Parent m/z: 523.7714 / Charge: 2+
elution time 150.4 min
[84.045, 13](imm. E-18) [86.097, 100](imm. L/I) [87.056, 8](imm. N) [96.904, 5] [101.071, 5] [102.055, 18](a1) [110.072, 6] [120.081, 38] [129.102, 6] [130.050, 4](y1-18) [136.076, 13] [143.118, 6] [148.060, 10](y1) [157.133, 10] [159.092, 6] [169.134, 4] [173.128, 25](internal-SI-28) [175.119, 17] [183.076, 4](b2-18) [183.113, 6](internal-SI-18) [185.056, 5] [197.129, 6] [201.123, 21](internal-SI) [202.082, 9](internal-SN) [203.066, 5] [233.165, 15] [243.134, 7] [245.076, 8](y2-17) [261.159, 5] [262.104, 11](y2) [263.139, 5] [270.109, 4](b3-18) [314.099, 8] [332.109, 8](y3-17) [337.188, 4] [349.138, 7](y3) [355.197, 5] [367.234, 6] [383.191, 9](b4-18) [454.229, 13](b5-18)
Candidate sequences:
- EASIALLSNE, probability 0.70
- something unlisted, probability 0.30
Observed mass: 1045.528 Da

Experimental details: Species sampled: Phormidium sp. OSCR. Recorded for this sample: material: cell pellet; treatment: 13C-bicarbonate (2% 13C); setting: stirred photobioreactor, 16:8 h light:dark. Proteins were digested with trypsin. Mass spectrometer: Q Exactive. Fragmentation method: HCD.